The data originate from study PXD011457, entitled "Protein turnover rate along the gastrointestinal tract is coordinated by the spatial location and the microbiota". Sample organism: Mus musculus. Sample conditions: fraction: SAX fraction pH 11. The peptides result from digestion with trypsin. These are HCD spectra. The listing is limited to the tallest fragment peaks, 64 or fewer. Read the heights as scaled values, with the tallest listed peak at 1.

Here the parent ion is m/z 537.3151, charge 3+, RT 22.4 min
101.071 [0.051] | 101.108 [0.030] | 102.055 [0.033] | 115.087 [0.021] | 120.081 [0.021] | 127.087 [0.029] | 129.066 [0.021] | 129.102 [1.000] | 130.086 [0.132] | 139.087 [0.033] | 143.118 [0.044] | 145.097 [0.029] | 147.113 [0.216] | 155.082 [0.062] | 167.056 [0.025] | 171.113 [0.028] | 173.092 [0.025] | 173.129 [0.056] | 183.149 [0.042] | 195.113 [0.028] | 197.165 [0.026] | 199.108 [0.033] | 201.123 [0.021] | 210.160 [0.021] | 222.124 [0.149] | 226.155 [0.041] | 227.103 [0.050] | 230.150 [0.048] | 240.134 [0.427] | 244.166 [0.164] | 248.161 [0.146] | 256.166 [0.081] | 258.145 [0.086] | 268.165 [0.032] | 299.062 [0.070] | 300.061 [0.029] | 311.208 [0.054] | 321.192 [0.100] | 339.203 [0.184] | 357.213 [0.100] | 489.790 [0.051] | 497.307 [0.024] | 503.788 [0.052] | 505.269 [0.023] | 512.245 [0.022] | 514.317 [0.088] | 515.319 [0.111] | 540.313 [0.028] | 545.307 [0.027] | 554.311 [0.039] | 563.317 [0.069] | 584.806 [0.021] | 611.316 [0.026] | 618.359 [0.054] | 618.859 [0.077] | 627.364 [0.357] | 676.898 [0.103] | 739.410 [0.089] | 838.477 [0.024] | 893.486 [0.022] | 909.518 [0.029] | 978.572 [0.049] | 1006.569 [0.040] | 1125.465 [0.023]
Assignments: y1 (147.113), y2 (248.161), y5 (515.319), y9²⁺ (514.317), y11²⁺ (627.364), y12²⁺ (676.898), b2 (258.145), b3 (357.213), y1-H2O (129.102), y1-NH3 (130.086), y4-NH3²⁺ (201.123), y5-H2O (497.307), y11-H2O²⁺ (618.359), b2-H2O (240.134), b3-H2O (339.203), a1 (102.055), a2 (230.150), internal PG-CO (127.087), internal GL-CO (143.118), internal PG (155.082), internal GL (171.113), internal PE-CO (199.108), internal KP (226.155), internal PE (227.103), internal PGL (268.165), internal PEER (512.245), internal PEERV (611.316), internal PEERVK (739.410), Imm-K (101.108), y11-H2O²⁺ M+1 (618.859)
Proposed peptides: {"EKVPEERVKPGLTK": 0.90}
Modified residues: none
Chemical formula: C71H124N20O22
Calculated mass: 1608.9199 Da
Intensity explained: 71%
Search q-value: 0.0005